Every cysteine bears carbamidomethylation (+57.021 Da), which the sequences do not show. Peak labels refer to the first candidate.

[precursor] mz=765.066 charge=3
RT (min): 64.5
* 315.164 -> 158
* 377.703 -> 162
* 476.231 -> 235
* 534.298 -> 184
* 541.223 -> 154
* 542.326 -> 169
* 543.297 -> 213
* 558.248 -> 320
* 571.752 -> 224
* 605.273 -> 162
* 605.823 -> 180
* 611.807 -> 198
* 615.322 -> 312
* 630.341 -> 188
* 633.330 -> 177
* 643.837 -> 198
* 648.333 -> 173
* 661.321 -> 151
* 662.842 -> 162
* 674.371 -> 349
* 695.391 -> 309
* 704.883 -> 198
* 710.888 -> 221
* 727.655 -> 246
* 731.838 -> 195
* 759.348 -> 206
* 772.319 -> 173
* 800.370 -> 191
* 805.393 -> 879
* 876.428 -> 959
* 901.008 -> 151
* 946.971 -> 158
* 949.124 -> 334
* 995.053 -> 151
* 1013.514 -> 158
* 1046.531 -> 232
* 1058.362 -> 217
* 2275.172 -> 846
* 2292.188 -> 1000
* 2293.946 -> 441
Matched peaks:
* 476.231 = y4
* 605.273 = y5
* 805.393 = y7
* 876.428 = y8
* 1046.531 = y10
* 534.298 = b10-NH3(2+)
* 615.322 = b11-H2O(2+)
* 643.837 = b12-H2O(2+)
* 315.164 = internal INS
Match: IDKINSVLNSYGIASIEEAEK - 90%
Calculated mass: 2292.1849 Da
Explained intensity: 29%
Bond coverage: 5 of 20
Measured neutral mass: 2292.176 Da
Order not shown by the fragments: I1-Y11, G12-I13, S15-I16, E18-K21

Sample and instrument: Protease for the digest: trypsin.